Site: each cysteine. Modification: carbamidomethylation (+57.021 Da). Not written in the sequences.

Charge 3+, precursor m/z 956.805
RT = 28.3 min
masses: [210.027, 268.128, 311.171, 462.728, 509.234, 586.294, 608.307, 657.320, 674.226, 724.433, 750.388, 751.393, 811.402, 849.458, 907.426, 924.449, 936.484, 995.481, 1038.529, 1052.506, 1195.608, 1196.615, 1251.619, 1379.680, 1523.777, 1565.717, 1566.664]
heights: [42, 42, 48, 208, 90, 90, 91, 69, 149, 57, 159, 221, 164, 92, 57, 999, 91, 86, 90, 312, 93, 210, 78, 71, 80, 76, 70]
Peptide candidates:
  GLP(+15.99)GPP(+15.99)GAVGPAGKDGEAGAQGAP(+15.99)GPAGPAGER: 30%
Fragment ions: 586.294: y6+, 657.320: y7+, 811.402: y9+, 924.449: y10+, 462.728: y10++, 995.481: y11+, 1052.506: y12+, 1251.619: y14+, 1379.680: y16+, 1565.717: y18+, 608.307: b7+, 907.426: y10-NH3+, 268.128: internal P(+15.99)GP, 509.234: internal P(+15.99)GPP(+15.99)GA

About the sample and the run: The biological material was derived from Mus musculus. Conditions of this sample: extract: DDX6 immunoprecipitation. Enzymatic digestion was performed using trypsin. The fragmentation method was HCD, and the measurements were made on Q Exactive HF.